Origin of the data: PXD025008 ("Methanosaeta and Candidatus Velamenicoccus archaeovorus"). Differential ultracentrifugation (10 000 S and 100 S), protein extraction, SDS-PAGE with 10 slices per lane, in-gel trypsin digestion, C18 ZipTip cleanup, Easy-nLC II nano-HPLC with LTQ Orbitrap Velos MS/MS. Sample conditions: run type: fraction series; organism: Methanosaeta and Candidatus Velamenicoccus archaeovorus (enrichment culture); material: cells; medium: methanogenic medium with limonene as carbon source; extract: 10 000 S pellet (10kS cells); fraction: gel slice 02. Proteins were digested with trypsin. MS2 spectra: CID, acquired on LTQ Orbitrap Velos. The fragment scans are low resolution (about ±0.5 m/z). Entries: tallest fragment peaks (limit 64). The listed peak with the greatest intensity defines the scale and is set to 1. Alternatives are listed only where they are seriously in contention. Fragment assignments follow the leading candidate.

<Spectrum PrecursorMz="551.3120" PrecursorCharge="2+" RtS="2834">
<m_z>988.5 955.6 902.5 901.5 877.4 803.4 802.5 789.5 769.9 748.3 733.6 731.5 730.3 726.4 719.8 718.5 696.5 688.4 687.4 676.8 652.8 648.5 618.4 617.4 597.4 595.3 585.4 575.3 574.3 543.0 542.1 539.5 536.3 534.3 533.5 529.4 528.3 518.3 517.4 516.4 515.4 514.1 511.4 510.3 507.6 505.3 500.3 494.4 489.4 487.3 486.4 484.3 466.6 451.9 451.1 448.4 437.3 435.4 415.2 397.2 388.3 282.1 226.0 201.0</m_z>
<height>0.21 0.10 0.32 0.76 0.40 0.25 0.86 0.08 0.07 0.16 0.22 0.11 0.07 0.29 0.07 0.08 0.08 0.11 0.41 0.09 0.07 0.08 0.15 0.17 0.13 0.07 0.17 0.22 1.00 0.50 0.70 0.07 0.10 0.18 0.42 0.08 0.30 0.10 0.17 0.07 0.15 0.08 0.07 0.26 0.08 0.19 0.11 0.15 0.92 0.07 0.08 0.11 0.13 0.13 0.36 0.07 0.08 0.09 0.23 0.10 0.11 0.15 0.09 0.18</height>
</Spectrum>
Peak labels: y3+ 388.3 | y4+ 517.4 | y5+ 574.3 | y6+ 687.4 | y7+ 802.5 | y8+ 901.5 | y8++ 451.1 | y9+ 988.5 | b2+ 201.0 | b4+ 415.2 | b5+ 528.3 | b6+ 585.4 | b9+ 955.6 | b3-H2O+ 282.1 | b4-H2O+ 397.2 | b5-H2O+ 510.3 | b7-H2O+ 696.5 | y4-NH3+ or a5+ 500.3 | prec-H2O++ 542.1 | b5-H2O+ isotope 511.4 | b5+ isotope 529.4 | y5+ isotope 575.3 | y6+ isotope 688.4 | y7+ isotope 803.4 | y8+ isotope 902.5
Top candidate: LSVDLGELQK [confident, 99%]
Mods: none | Monoisotopic mass: 1100.6077 Da | Share of listed intensity explained: 54% | Neutral mass: 1100.609 Da | Order taken from the database: L8-Q9